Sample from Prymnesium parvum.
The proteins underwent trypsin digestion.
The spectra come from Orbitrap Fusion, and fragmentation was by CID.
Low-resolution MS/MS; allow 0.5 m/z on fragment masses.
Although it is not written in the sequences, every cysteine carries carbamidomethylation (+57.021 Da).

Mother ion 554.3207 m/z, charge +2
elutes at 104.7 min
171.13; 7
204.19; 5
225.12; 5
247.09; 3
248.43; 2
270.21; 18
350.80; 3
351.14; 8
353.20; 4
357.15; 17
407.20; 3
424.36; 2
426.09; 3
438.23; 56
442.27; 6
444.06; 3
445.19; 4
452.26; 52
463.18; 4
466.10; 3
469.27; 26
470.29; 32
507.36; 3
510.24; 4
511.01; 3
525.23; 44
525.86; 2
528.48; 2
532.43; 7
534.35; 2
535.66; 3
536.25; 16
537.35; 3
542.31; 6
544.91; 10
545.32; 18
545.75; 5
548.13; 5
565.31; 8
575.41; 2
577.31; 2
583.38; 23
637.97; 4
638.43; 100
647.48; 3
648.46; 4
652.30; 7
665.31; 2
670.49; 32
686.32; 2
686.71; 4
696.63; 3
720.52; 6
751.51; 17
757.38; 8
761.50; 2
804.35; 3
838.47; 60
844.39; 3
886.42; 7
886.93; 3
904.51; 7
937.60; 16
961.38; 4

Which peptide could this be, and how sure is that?
1. GLVSIISSFGK - 99%

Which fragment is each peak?
- b2, 171.13
- y2, 204.19
- b3, 270.21
- y3, 351.14
- b4, 357.15
- y4, 438.23
- a5, 442.27
- b5-H2O, 452.26
- y9++, 469.27
- b5, 470.29
- y5, 525.23
- y10++, 525.86
- p-H2O++, 545.32
- b6-H2O, 565.31
- b6, 583.38
- y6, 638.43
- b7, 670.49
- y7, 751.51
- b8, 757.38
- y8, 838.47
- b9-H2O, 886.42
- b9, 904.51
- y9, 937.60

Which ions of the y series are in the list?
y2, y3, y4, y5, y6, y7, y8, y9 and y10.

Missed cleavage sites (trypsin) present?
None were missed.